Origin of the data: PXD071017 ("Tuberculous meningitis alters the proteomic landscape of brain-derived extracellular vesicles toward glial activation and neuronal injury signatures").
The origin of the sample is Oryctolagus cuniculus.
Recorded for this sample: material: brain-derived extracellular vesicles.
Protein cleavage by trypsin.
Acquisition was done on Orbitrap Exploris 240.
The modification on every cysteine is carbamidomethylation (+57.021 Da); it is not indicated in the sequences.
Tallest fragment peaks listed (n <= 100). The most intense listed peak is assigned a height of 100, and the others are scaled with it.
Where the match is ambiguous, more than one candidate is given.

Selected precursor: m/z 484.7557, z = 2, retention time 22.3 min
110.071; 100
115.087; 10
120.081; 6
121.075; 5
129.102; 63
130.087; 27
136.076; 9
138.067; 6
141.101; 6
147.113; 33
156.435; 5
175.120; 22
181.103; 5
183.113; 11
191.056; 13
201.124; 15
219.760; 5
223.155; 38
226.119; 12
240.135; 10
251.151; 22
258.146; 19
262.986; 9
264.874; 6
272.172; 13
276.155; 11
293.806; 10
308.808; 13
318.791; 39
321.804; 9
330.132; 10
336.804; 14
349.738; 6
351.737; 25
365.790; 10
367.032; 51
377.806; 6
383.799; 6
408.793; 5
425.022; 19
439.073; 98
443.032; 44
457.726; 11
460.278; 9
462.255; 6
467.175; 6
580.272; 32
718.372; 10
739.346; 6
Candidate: HIEEAIEK
Confidence in the match: very high, 99%
Formula: C42H69N11O15
Calculated monoisotopic mass: 967.4975 Da
Share of listed intensity explained: 40%
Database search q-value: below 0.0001
From protein: Glutamine synthetase (GLUL, G1SW00)
Residues: 269-276
Annotation:
Imm-H 110.07
y1-H2O+ 129.10
y1-NH3+ 130.09
y1+ 147.11
a2+ 223.16
b2+ 251.15
y2-H2O+ 258.15
y2+ 276.16
int. EEA 330.13
y4+ 460.28
b5+ 580.27
y6+ 718.37